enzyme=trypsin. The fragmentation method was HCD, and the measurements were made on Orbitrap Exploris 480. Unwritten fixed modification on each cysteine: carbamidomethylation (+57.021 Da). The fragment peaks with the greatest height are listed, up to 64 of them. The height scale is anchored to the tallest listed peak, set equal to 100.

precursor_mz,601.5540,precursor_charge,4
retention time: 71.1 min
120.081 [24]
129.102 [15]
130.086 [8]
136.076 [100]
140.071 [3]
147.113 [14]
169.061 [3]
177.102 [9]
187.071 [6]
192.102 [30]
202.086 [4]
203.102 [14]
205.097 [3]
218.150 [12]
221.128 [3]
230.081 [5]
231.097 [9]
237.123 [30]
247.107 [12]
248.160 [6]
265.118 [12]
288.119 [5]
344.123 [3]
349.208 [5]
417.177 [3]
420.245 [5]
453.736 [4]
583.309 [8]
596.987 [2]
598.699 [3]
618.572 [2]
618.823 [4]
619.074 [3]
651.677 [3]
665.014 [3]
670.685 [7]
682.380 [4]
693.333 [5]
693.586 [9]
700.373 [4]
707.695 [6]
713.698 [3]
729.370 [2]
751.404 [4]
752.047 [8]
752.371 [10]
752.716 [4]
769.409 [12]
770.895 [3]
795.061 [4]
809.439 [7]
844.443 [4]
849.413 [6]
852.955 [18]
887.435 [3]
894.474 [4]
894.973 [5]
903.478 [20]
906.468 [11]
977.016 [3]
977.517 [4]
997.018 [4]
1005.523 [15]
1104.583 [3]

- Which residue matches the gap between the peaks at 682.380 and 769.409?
  A difference of 87.029 is observed; it matches serine (S), residue mass 87.032.

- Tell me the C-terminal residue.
  It is lysine (K).

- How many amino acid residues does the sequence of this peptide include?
  21 residues long.

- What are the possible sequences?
  YTEGFTSNTQRVIHSVYATTK, probability 0.99

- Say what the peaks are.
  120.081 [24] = immonium F
129.102 [15] = y1-H2O
130.086 [8] = y1-NH3
136.076 [100] = immonium Y
140.071 [3] = ?
147.113 [14] = y1
169.061 [3] = internal EG-H2O
177.102 [9] = internal GF-CO
187.071 [6] = internal EG
192.102 [30] = ?
202.086 [4] = ?
203.102 [14] = internal TT
205.097 [3] = internal GF
218.150 [12] = ?
221.128 [3] = ?
230.081 [5] = ?
231.097 [9] = internal TE
237.123 [30] = a2
247.107 [12] = b2-H2O
248.160 [6] = y2
265.118 [12] = b2
288.119 [5] = internal TEG
344.123 [3] = ?
349.208 [5] = y3
417.177 [3] = ?
420.245 [5] = y4
453.736 [4] = y8++
583.309 [8] = y5
596.987 [2] = ?
598.699 [3] = ?
618.572 [2] = ?
618.823 [4] = ?
619.074 [3] = ?
651.677 [3] = y17+++
665.014 [3] = ?
670.685 [7] = y18+++
682.380 [4] = y6
693.333 [5] = ?
693.586 [9] = ?
700.373 [4] = ?
707.695 [6] = ?
713.698 [3] = y19+++
729.370 [2] = ?
751.404 [4] = y7-H2O
752.047 [8] = ?
752.371 [10] = ?
752.716 [4] = ?
769.409 [12] = y7
770.895 [3] = ?
795.061 [4] = ?
809.439 [7] = y14++
844.443 [4] = y15-NH3++
849.413 [6] = ?
852.955 [18] = y15++
887.435 [3] = ?
894.474 [4] = y16-H2O++
894.973 [5] = y16-NH3++
903.478 [20] = y16++
906.468 [11] = y8
977.016 [3] = y17++
977.517 [4] = y17++ isotope
997.018 [4] = y18-NH3++
1005.523 [15] = y18++
1104.583 [3] = ?

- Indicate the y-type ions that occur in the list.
  y1, y2, y3, y4, y5, y6, y7, y8, y14, y15, y16, y17, y18 and y19.